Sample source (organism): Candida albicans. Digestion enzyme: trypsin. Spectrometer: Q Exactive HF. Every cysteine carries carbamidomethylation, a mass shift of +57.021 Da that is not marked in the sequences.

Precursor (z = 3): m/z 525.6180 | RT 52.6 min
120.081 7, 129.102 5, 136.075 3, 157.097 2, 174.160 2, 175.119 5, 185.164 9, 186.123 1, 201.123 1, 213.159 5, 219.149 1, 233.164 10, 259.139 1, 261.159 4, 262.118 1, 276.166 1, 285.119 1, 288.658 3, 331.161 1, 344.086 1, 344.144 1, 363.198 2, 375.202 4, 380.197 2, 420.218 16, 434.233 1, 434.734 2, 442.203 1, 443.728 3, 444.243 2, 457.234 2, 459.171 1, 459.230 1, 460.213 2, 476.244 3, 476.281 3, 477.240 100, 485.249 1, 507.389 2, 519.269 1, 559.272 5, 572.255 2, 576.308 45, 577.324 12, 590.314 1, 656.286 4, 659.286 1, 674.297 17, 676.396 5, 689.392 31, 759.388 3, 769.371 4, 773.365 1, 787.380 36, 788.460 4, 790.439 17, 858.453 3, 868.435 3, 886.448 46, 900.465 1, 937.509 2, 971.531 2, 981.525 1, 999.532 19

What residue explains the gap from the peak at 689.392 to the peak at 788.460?
Taking the difference yields 99.068, in agreement with valine (V), residue mass 99.068.

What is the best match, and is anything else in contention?
KSDIDDIVLVGGSTR
Assignment confidence: very strong, 99%

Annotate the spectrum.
{"477.240": "y5", "886.448": "b8", "576.308": "y6", "787.380": "b7", "689.392": "y7", "999.532": "b9", "674.297": "b6", "420.218": "y4", "185.164": "internal IV-CO", "175.119": "y1", "213.159": "internal IV", "559.272": "b5", "129.102": "internal VG-CO", "788.460": "y8", "656.286": "b6-H2O", "769.371": "b7-H2O", "858.453": "a8", "288.658": "y6 2+", "759.388": "a7", "443.728": "b8 2+", "868.435": "b8-H2O", "460.213": "y5-NH3", "444.243": "b4", "971.531": "a9", "363.198": "y3", "157.097": "internal VG", "259.139": "y2-NH3", "331.161": "b3", "459.230": "y5-H2O", "981.525": "b9-H2O", "344.144": "internal DID", "276.166": "y2", "459.171": "internal DIDD"}

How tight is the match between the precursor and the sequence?
With a calculated m/z of 525.6177, the error comes to +0.6 ppm.